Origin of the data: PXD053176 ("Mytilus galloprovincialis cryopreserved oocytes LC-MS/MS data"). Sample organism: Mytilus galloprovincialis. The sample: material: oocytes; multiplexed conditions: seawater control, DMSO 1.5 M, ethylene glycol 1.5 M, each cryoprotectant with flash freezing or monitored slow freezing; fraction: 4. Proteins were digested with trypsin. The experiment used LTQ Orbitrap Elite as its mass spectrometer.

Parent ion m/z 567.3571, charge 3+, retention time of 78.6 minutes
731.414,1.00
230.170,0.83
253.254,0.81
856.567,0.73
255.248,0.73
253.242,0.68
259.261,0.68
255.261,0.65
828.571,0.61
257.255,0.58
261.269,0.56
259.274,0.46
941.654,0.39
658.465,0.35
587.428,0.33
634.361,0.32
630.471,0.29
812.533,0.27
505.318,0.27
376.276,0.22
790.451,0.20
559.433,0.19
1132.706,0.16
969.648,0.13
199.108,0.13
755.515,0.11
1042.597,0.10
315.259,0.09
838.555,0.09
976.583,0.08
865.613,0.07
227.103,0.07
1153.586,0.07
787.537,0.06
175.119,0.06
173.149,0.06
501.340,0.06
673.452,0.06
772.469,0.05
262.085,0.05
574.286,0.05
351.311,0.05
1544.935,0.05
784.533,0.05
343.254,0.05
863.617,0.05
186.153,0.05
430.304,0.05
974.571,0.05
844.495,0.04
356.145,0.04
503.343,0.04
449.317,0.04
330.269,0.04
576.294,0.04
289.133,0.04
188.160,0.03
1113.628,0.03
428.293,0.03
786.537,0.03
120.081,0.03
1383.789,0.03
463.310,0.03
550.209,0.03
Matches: {"[+229.1629]-K[+229.1629]APTIPEEK[+229.1629]": "confident, 99%"}
Molecular formula: C69[13C]12H137N14[15N]3O21 | Calculated monoisotopic mass: 1699.0489 Da | Precursor mass error: +0.4 ppm | Share of listed intensity explained: 45% | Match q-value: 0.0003 | Precursor neutral mass: 1699.049 Da
Peaks accounted for: 230.170 -> whole tag; 356.145 -> internal PEE; 376.276 -> y1; 505.318 -> y2; 559.433 -> a1; 587.428 -> b1; 630.471 -> a2; 634.361 -> y3; 658.465 -> b2; 731.414 -> y4; 755.515 -> b3; 828.571 -> a4; 838.555 -> b4-H2O; 844.495 -> y5; 856.567 -> b4; 941.654 -> a5; 969.648 -> b5; 1042.597 -> y7; 1113.628 -> y8